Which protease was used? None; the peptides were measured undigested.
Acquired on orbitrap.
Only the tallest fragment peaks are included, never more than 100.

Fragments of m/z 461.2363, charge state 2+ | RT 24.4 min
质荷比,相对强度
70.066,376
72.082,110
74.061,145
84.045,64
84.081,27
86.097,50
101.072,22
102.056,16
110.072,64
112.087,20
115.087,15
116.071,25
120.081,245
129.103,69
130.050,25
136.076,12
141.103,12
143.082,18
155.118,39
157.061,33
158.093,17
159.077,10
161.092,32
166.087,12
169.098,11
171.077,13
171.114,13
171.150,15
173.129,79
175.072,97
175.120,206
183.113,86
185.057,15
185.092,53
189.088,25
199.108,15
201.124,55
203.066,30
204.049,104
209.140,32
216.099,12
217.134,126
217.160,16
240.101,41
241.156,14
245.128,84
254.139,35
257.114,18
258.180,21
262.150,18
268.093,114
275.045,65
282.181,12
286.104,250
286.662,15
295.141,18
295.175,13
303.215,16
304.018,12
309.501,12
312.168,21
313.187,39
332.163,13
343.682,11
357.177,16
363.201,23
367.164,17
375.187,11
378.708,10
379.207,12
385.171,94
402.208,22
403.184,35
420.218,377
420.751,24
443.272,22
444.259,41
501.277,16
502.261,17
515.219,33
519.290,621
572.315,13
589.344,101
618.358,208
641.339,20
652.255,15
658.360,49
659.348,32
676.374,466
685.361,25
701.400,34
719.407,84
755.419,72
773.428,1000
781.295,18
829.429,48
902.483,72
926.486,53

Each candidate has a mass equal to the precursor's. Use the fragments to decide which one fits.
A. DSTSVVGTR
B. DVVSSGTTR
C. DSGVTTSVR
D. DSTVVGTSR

D fits best.

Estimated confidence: very strong
Peak assignments: 72.08 [immonium V], 74.06 [immonium T], 112.09 [immonium R-NH3], 158.09 [y1-NH3], 175.07 [a2], 175.12 [y1], 185.06 [b2-H2O], 203.07 [b2], 245.13 [y2-NH3], 262.15 [y2], 286.10 [b3-H2O], 363.20 [y3], 375.19 [a4], 385.17 [b4-H2O], 402.21 [y4-H2O], 403.18 [b4], 420.22 [y4], 501.28 [y5-H2O], 502.26 [y5-NH3], 519.29 [y5], 618.36 [y6], 701.40 [y7-H2O], 719.41 [y7]